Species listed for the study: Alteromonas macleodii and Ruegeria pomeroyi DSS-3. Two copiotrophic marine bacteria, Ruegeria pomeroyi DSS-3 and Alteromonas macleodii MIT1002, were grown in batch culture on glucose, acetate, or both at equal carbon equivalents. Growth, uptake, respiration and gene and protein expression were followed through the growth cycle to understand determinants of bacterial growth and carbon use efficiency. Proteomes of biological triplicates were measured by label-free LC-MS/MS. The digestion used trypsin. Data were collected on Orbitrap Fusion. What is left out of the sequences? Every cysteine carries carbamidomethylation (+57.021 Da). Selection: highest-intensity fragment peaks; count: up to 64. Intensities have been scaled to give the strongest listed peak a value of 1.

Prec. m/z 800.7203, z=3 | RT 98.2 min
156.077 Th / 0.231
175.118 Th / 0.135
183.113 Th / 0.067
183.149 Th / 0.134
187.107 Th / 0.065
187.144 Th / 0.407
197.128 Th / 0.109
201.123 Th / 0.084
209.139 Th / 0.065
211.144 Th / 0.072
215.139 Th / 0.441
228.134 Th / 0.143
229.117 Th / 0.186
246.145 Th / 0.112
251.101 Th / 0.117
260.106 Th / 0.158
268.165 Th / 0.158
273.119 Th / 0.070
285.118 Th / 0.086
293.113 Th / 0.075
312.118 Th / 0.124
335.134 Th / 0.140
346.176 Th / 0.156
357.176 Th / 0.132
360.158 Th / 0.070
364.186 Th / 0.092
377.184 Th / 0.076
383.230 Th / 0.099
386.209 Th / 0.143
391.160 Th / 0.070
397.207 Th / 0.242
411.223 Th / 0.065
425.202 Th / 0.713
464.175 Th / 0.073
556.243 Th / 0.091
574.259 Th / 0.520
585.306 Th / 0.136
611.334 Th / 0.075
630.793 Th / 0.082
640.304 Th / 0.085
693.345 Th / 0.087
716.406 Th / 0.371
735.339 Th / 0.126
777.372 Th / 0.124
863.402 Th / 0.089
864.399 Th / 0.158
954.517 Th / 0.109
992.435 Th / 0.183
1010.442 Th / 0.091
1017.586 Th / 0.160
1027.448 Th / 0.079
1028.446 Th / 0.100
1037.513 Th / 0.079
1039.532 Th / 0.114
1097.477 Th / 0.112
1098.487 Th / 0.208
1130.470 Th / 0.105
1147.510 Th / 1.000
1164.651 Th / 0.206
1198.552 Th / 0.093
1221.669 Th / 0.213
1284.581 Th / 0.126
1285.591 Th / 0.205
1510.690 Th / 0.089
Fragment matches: y1 (156.077), y2 (285.118), y5 (640.304), y7 (864.399), y10 (1147.510), y10²⁺ (574.259), y13 (1510.690), b2 (215.139), b7 (777.372), b2-H2O (197.128), a2 (187.144), int(IPG) (268.165), int(TNG) (273.119), int(NGY) (335.134), int(ISY-H2O) (346.176), int(ISY) (364.186), int(IPGE) (397.207), int(NGYE) (464.175)
Putative peptide: LTNGYEVISYIPGESHNLQEH, 99%
PTMs: none
Molecular formula: C106H158N28O36
Precursor error: -0.1 ppm
Explained intensity: 40%
Cleavages seen: 8 of 20
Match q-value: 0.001
Taxon: Ruegeria pomeroyi
Peptide ends: one end was not made by the enzyme